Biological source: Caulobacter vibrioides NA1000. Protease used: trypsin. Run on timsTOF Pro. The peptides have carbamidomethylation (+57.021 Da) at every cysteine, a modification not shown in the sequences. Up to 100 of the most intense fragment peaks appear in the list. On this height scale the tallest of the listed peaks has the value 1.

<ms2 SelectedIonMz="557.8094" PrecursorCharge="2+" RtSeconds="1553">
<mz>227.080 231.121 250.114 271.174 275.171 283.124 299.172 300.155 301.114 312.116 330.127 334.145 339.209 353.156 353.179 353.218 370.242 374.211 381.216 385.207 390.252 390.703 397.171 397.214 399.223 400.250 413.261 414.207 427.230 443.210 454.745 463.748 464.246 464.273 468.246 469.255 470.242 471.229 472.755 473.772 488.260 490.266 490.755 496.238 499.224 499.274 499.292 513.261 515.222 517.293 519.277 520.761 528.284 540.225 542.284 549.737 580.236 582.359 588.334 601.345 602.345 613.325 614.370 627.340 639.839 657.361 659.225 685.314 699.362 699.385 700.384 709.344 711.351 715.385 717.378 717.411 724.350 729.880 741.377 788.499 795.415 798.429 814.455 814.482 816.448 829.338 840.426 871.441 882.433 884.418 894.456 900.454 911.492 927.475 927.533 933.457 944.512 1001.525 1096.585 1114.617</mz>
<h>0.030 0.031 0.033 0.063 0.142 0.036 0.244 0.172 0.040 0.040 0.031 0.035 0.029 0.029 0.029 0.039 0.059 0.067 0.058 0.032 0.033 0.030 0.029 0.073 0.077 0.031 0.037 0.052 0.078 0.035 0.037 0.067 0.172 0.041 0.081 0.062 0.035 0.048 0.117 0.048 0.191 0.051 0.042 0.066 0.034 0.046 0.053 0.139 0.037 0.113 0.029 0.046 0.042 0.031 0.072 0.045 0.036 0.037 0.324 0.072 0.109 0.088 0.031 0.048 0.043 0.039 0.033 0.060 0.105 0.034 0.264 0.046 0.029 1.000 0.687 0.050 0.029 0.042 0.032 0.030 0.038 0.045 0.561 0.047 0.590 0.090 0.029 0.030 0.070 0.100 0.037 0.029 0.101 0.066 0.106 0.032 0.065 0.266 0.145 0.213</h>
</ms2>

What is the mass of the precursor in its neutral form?
The calculation (m/z − 1.00728) × 2 returns 1113.604 Da.

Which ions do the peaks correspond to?
  271.174 a_3
  275.171 y_3
  299.172 b_3
  312.116 internal EAE-H2O
  330.127 internal EAE
  370.242 y_4-H2O
  381.216 b_4-NH3
  385.207 internal AELA
  443.210 internal EAEL
  463.748 y_9-H2O(2+)
  464.246 y_9-NH3(2+)
  472.755 y_9(2+)
  499.292 y_5-H2O
  517.293 y_5
  588.334 y_6
  699.362 y_7-H2O
  709.344 b_7-H2O
  717.378 y_7
  798.429 y_8-H2O
  816.448 y_8
  894.456 b_9-NH3
  911.492 b_9
  927.475 y_9-NH3
  944.512 y_9
  1001.525 y_10

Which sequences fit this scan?
- LGQVEAELAKG | 0.99
Another precursor seems to contribute: ADIVNLNQAR (2+), giving b_3 300.155, y_3 374.211, b_4 399.223, y_4 488.260, y_5 601.345, y_6 715.385, y_7 814.455, y_8 927.533